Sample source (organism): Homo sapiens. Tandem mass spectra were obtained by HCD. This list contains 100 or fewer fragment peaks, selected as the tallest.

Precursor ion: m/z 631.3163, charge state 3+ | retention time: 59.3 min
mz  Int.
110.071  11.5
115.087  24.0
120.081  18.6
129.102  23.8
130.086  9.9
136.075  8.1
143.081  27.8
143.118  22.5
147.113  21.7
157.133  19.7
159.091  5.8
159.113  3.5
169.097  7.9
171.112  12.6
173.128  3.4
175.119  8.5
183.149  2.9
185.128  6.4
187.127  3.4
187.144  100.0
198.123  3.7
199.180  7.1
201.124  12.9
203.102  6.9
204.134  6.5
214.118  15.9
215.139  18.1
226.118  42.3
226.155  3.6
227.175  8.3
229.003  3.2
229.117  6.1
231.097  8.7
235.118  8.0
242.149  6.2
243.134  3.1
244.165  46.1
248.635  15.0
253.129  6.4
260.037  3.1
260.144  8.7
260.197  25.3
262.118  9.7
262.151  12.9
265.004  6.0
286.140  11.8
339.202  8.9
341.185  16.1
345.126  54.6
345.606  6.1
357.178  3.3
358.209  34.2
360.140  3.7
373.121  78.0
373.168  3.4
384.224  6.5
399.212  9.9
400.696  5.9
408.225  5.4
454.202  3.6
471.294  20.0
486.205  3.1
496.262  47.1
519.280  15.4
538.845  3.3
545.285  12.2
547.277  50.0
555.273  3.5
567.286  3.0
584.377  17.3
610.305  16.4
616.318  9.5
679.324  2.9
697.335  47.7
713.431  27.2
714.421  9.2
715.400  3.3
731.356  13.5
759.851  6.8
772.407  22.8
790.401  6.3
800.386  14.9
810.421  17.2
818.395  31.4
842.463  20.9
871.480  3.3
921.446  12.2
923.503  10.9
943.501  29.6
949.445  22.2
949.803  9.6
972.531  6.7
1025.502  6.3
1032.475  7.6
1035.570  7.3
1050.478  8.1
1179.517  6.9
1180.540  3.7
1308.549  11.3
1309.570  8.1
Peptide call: RGWFPSSMTEEILNPK
Conf.: 99%
Mods: none
Intensity explained: 34%
Bond coverage: 11 of 15
Protein match: Ephexin-1 (NGEF, Q8N5V2)
Residues: 660-675
Species: Homo sapiens
Observed mass: 1890.927 Da
Order not shown by the fragments: R1-F4, P5-S6
Peaks accounted for:
ion	m/z
y1	147.113
y2	244.165
y3	358.209
y4	471.294
y5	584.377
y6	713.431
y7	842.463
y8	943.501
b4	547.277
b6	731.356
b7	818.395
b8	949.445
b9	1050.478
b10	1179.517
b11	1308.549
y1-H2O	129.102
y1-NH3	130.086
y2-H2O	226.155
y3-NH3	341.185
b6-H2O++	357.178
b7-H2O	800.386
b7-H2O++	400.696
b9-H2O	1032.475
a4	519.280
a7	790.401
int(TEE)	360.140
F immonium	120.081
W immonium	159.091